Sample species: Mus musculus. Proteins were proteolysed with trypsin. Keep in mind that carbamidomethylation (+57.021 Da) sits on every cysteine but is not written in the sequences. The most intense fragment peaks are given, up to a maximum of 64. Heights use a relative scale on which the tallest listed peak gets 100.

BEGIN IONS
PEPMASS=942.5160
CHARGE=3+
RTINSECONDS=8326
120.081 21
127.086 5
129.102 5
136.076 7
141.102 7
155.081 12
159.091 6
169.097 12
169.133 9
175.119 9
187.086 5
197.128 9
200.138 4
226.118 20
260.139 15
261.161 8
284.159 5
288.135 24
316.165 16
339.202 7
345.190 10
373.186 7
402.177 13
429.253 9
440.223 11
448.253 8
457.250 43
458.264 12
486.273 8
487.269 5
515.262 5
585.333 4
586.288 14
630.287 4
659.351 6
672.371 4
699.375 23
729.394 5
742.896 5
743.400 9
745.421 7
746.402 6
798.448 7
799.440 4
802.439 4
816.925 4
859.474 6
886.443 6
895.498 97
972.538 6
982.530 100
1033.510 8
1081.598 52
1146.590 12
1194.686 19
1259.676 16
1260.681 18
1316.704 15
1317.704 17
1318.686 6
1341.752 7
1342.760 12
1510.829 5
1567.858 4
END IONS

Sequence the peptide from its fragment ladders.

Precursor at m/z 942.5160 and 3+, hence neutral mass 2824.526 Da.

We read the y series from the C-terminus, starting from water plus a proton (19.018):
y1 175.119: +156.101 = R
y? 457.250: +282.131 = a gap of unknown composition
y? 586.288: +129.038 = E
y? 699.375: +113.087 = L/I
y? 798.448: +99.073 = V
y? 895.498: +97.050 = P
y? 982.530: +87.032 = S
y? 1081.598: +99.068 = V
y? 1194.686: +113.088 = L/I
y? 1341.752: +147.066 = F
Delta (MH+ - last y): 1483.78 = a gap of unknown composition

b series, read from the N-terminus, beginning at a proton (1.007):
b2 288.135: +287.128 = a gap that could be M + R, or T + W
b3 402.177: +114.042 = N
b4 515.262: +113.085 = L/I
b5 630.287: +115.025 = D
b7 886.443: +256.156 = a gap that could be K + Q
b8 1033.510: +147.067 = F
b9 1146.590: +113.080 = L/I
b10 1259.676: +113.086 = L/I
b11 1316.704: +57.028 = G

Between the cleavages of b 1316.704 and y 1341.752, by the precursor mass: 168.08 = a gap that could be A + P

Sequence with mass gaps: [287.128]NLD[256.156]FLLG[168.08]FLVSPVLE[282.131]R. L = Leu or Ile.

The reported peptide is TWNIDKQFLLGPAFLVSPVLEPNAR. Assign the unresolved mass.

TW weighs 287.127, for the gap of 287.128.
KQ weighs 256.154, for the gap of 256.156.
PA weighs 168.090, for the gap of 168.08.
PNA weighs 282.133, for the gap of 282.131.
Its calculated mass is 2824.528 Da, and the precursor gives 2824.526.

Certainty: almost certain, 99%
Matched peaks: 120.08 (immonium F); 127.09 (internal-GP-CO); 141.10 (internal-PA-CO); 155.08 (internal-GP); 159.09 (immonium W); 169.10 (internal-PA); 169.13 (internal-PV-CO); 175.12 (y1); 197.13 (internal-PV); 226.12 (internal-GPA); 260.14 (a2); 261.16 (internal-FL); 284.16 (internal-VSP); 288.14 (b2); 316.17 (internal-PAF); 339.20 (internal-LGPA); 373.19 (internal-GPAF); 402.18 (b3); 440.22 (y4-NH3); 448.25 (y8²⁺); 457.25 (y4); 487.27 (a4); 515.26 (b4); 586.29 (y5); 630.29 (b5); 699.38 (y6); 742.90 (b13²⁺); 743.40 (b13²⁺+i); 798.45 (y7); 886.44 (b7); 895.50 (y8); 982.53 (y9); 1033.51 (b8); 1081.60 (y10); 1146.59 (b9); 1194.69 (y11); 1259.68 (b10); 1260.68 (b10+i); 1316.70 (b11); 1317.70 (b24-NH3²⁺); 1341.75 (y12)